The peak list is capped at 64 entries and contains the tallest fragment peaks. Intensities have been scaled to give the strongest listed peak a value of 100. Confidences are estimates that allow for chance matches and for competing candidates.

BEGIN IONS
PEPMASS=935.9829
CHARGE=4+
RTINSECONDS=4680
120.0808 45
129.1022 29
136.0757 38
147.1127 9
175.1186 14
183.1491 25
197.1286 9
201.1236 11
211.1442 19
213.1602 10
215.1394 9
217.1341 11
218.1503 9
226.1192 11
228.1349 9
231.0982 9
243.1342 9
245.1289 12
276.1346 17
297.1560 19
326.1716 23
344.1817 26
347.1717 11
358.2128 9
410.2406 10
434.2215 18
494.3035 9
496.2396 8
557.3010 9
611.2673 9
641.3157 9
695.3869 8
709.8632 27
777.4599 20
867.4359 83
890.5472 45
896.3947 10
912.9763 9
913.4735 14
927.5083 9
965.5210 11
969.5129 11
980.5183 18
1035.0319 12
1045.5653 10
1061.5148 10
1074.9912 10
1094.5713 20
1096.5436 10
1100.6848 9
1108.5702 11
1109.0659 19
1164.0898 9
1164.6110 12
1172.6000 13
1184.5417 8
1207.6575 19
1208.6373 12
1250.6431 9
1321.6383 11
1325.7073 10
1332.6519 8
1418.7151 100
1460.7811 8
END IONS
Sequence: QQFDKPLAANQGVQFMIADMATKIEAAQMLIYR (prob. 90%)
Modifications: none | Formula: C166H266N44O48S3 | Matched intensity: 26% | Bond coverage: 11 of 32 | Stretches of unproven order: Q1-Q11, G12-V13, A18-K23, A26-Q28, M29-Y32
Fragment matches:
175.12: y1
695.39: y5
965.52: y8
1094.57: y9
1207.66: y10
912.98: y16^2
969.51: y17^2
1035.03: y18^2
1108.57: y19^2
1172.60: y20^2
1250.64: y22^2
1164.09: y20-NH3^2
1096.54: b10-NH3
641.32: b12-NH3^2
120.08: imm F
136.08: imm Y
913.47: y16^2 isotope
1109.07: y19^2 isotope
Probable co-eluting peptide: VPDRVPLIPIFQAFPFYHYGVTLEEAMNDYAK [z=4] - y1 147.11, b2 197.13, y2 218.15, y4 496.24, b7 777.46, b8 890.55, b10 1100.68

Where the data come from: Protease: trypsin. Instrument: Orbitrap Exploris 480 (fragmentation by HCD).